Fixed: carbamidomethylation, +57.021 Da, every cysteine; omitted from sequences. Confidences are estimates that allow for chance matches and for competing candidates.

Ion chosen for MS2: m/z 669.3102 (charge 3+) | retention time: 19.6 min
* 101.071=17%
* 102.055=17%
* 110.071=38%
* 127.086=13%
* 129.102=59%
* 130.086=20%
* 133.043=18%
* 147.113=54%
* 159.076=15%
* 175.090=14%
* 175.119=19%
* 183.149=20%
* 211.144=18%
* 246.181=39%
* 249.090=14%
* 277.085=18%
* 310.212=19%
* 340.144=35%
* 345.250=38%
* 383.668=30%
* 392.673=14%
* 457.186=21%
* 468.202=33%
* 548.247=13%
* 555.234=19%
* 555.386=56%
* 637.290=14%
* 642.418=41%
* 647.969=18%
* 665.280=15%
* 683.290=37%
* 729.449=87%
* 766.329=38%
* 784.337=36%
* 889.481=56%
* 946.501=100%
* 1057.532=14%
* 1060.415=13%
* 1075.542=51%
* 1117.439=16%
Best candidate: AMHQSQTM(ox)EGCSSPIVVK 99%
Modifications: oxidation on M8
Mass error: +1.0 ppm
Share of listed intensity explained: 92%
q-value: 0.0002
Protein: CUGBP Elav-like family member 2 (CELF2, O95319)
Protein's organism: Homo sapiens
Assigned peaks: 147.113 y1 +K, 246.181 y2 +V, 345.250 y3 +V, 555.386 y5 +PI, 642.418 y6 +S, 729.449 y7 +S, 889.481 y8 +C, 946.501 y9 +G, 1075.542 y10 +E, 340.144 b3 +AMH, 468.202 b4 +Q, 555.234 b5 +S, 683.290 b6 +Q, 784.337 b7 +T, 392.673 b7++, 1060.415 b9 +M(ox)E, 1117.439 b10 +G, 129.102 y1-H2O, 130.086 y1-NH3, 1057.532 y10-H2O, 665.280 b6-H2O, 766.329 b7-H2O, 383.668 b7-H2O++, 457.186 b8-H2O++, 175.090 a2, 183.149 int PI-CO, 211.144 int PI, 249.090 int TM(ox), 277.085 int M(ox)E, 310.212 int PIV, 101.071 Imm-Q, 102.055 Imm-E, 110.071 Imm-H, 133.043 Imm-C(cam)

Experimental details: Sampled organism(s): Homo sapiens. Sample details: material: right atrium biopsy; clinical group: mitral valve regurgitation; fraction: 7. Protein cleavage by trypsin. Fragment spectra were generated by HCD and measured on Q Exactive.